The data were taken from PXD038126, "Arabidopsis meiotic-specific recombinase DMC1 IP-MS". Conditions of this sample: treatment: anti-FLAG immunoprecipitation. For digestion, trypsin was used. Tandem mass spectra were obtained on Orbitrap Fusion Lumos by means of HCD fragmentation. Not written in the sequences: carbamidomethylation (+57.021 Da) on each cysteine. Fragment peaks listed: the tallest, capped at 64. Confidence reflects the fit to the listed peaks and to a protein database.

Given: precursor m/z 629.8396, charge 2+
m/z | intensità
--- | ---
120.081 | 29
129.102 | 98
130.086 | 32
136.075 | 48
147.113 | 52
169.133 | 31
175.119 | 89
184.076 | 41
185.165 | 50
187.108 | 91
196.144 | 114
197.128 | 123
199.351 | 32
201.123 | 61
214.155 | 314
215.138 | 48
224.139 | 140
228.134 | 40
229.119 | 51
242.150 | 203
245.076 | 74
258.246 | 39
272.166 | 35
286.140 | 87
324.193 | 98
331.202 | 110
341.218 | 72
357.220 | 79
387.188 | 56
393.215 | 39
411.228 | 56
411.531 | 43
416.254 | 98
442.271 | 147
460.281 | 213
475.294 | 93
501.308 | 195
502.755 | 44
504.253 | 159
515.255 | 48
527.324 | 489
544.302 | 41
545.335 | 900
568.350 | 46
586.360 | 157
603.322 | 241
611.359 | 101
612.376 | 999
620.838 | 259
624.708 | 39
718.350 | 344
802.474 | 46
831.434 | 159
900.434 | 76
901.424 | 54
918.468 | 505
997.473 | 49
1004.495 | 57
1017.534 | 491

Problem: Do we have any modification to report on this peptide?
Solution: The answer is no.

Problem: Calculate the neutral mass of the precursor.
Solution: 1257.665 Da, from (m/z − 1.00728) × 2.

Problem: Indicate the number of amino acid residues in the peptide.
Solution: 11 residues in total.

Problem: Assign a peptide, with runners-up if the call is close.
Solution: QLVSLDVSQNR
Est. probability: 0.99

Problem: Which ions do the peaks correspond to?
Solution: 175.119 (y1+); 504.253 (y4+); 603.322 (y5+); 718.350 (y6+); 831.434 (y7+); 918.468 (y8+); 1017.534 (y9+); 242.150 (b2+); 341.218 (b3+); 224.139 (b2-H2O+); 324.193 (b3-NH3+); 411.228 (b4-NH3+); 214.155 (a2+); 620.838 (precursor-H2O++)

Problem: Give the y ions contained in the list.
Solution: y1, y4, y5, y6, y7, y8 and y9.

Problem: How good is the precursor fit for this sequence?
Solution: Theory gives m/z 629.8411; the error is then -2.4 ppm.

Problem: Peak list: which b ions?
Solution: b2 and b3.